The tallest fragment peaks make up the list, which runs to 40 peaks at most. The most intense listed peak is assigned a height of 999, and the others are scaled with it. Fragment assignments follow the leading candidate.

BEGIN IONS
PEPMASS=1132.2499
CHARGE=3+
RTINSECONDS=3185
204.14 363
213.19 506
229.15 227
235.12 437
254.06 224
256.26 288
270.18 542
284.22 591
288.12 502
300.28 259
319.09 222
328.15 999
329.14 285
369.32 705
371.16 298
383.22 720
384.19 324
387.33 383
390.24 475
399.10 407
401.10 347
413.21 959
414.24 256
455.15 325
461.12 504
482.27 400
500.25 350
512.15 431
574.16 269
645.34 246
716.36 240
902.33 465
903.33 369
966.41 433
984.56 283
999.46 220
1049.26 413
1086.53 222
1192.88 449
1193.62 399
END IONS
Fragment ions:
  328.15 b3
  213.19 b2
  461.12 y5
  390.24 y4
  902.33 y10
  1192.88 y24^2
  399.10 b4
  482.27 b5-H2O
  204.14 y2
  500.25 b5
  371.16 a4
  574.16 y6
  300.28 a3
  645.34 y7
  716.36 y8
  319.09 y3
  1086.53 y12
  999.46 y29^3
Peptide: VLDATPWEVGQTIHPHPTLSEAIGEAALAADGK
Probability: 90%
Also possible: none found
Elemental formula: C151H236N40O49
Intensity explained: 42%
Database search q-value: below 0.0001
Species: Bacillus subtilis
Neutral mass: 3393.728 Da
Stretches of unproven order: V1-L2, P6-V9, G10-E21, A22-I23, G24-E25, G32-K33

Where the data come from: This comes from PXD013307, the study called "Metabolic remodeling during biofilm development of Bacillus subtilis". The specimen is from Bacillus subtilis subsp. subtilis NCIB 3610 = ATCC 6051 = DSM 10. For digestion, trypsin was used. Tandem mass spectra were obtained by HCD. Fragment m/z values are accurate only to about 0.5.